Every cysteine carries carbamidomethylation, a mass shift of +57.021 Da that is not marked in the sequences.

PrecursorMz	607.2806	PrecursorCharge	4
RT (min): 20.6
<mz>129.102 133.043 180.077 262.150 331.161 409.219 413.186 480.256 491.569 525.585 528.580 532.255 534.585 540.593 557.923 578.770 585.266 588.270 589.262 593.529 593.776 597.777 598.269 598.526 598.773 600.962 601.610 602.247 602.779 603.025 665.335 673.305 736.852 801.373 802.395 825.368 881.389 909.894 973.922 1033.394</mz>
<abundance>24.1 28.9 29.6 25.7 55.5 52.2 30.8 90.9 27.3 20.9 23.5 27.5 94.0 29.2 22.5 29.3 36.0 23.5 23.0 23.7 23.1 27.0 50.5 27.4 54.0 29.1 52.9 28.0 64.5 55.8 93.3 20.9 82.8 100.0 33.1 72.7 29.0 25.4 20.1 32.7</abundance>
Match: RIHTGEKPYTCEECGQAFSR
Conf.: 90%
Runners-up: none in contention
Calculated mass: 2425.0903 Da
Intensity explained: 56%
Backbone bonds with an ion: 7 of 19
Annotation:
133.04 → imm. C(cam)
262.15 → y2
409.22 → y3
413.19 → y7 2+
480.26 → y4
491.57 → b12 3+
534.59 → b13 3+
602.78 → precursor-H2O 4+
603.03 → precursor-NH3 4+
665.34 → y6
673.31 → b17 3+
736.85 → b12 2+
801.37 → b13 2+
825.37 → y7
881.39 → b14 2+
909.89 → b15 2+
973.92 → b16 2+

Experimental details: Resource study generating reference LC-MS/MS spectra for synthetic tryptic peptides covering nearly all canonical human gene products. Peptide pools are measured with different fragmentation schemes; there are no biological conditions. Sample details: run type: standard. The spectra were recorded with HCD fragmentation. No biological sample was used; the peptides were synthesised.